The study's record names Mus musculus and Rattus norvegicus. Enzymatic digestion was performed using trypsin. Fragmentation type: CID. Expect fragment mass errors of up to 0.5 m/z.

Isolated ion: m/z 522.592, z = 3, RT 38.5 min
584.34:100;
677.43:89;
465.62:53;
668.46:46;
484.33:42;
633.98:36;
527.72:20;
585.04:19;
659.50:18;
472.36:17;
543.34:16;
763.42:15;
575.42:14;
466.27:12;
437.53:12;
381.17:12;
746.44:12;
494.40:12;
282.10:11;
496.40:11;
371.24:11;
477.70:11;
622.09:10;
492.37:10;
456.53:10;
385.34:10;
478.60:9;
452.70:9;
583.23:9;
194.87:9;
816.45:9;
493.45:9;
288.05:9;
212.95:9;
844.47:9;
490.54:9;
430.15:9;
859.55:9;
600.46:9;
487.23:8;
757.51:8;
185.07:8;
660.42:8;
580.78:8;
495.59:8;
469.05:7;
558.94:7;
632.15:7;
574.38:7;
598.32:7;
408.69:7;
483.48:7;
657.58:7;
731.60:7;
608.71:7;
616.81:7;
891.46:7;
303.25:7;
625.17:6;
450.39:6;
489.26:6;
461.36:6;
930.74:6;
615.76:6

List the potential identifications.
DPSVLYQYQTHSK
How sure: high

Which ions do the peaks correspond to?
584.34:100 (y9++);
677.43:89 (y11++);
465.62:53 (?);
668.46:46 (y11-H2O++);
484.33:42 (?);
633.98:36 (y10++);
527.72:20 (y8++);
585.04:19 (?);
659.50:18 (?);
472.36:17 (y4+);
543.34:16 (?);
763.42:15 (y6+);
575.42:14 (?);
466.27:12 (?);
437.53:12 (?);
381.17:12 (b4-H2O+);
746.44:12 (?);
494.40:12 (b5-H2O+);
282.10:11 (b3-H2O+);
496.40:11 (?);
371.24:11 (y3+);
477.70:11 (?);
622.09:10 (?);
492.37:10 (?);
456.53:10 (?);
385.34:10 (?);
478.60:9 (?);
452.70:9 (?);
583.23:9 (y5-NH3+);
194.87:9 (?);
816.45:9 (?);
493.45:9 (?);
288.05:9 (?);
212.95:9 (b2+);
844.47:9 (?);
490.54:9 (?);
430.15:9 (?);
859.55:9 (?);
600.46:9 (y5+);
487.23:8 (?);
757.51:8 (?);
185.07:8 (a2+);
660.42:8 (?);
580.78:8 (?);
495.59:8 (?);
469.05:7 (?);
558.94:7 (?);
632.15:7 (?);
574.38:7 (?);
598.32:7 (b10++);
408.69:7 (?);
483.48:7 (?);
657.58:7 (?);
731.60:7 (?);
608.71:7 (?);
616.81:7 (?);
891.46:7 (y7+);
303.25:7 (?);
625.17:6 (?);
450.39:6 (?);
489.26:6 (?);
461.36:6 (?);
930.74:6 (?);
615.76:6 (?)

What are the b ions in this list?
b2 and b10.

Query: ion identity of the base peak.
The identity of the m/z 584.34 peak is y9++: the last 9 residues (LYQYQTHSK), charge 2+.

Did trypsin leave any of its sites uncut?
Missed cleavages: none.

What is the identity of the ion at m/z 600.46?
The ion y5+ accounts for m/z 600.46: the last 5 residues (QTHSK), charge 1+.